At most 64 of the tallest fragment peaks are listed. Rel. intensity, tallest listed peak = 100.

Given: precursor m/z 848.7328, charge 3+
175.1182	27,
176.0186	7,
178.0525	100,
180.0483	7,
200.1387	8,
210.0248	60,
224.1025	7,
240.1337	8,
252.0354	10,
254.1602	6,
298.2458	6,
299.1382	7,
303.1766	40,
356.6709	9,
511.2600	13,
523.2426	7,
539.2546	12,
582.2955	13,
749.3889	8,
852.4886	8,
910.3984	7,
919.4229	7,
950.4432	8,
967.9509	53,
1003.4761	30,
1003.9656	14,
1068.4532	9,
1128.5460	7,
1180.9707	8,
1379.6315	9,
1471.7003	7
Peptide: SGSGLHAPPLGMTNRPNMYMEQR - 90%
PTMs: none
Molecular formula: C106H170N34O33S3
Mass error: -2.6 ppm
Explained intensity: 38%
Cleavages seen: 7 of 22
Protein match: Eukaryotic translation initiation factor 4E nuclear import factor 1 S homeolog isoform X1 (eif4enif1.S, A0A8J1LRY4)
Taxon: Xenopus laevis
Residues whose order the peaks leave open: S1-G4, L5-H6, P9-R15, P16-E21
Peak labels:
175.1182	27 y1,
176.0186	7 n/a,
178.0525	100 n/a,
180.0483	7 n/a,
200.1387	8 n/a,
210.0248	60 n/a,
224.1025	7 n/a,
240.1337	8 n/a,
252.0354	10 n/a,
254.1602	6 n/a,
298.2458	6 n/a,
299.1382	7 n/a,
303.1766	40 y2,
356.6709	9 n/a,
511.2600	13 a6,
523.2426	7 n/a,
539.2546	12 b6,
582.2955	13 n/a,
749.3889	8 n/a,
852.4886	8 n/a,
910.3984	7 n/a,
919.4229	7 y15^2,
950.4432	8 n/a,
967.9509	53 y16^2,
1003.4761	30 y17^2,
1003.9656	14 n/a,
1068.4532	9 y8,
1128.5460	7 y19^2,
1180.9707	8 n/a,
1379.6315	9 n/a,
1471.7003	7 n/a

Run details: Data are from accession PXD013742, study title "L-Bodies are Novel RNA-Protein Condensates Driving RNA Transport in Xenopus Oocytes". Sample species: Xenopus laevis. Conditions of this sample: material: oocyte lysate, cross-linked, size-exclusion void-volume fractions; time: stage II oocyte. Digestion: trypsin. The mass spectrometer used for acquisition was Q Exactive.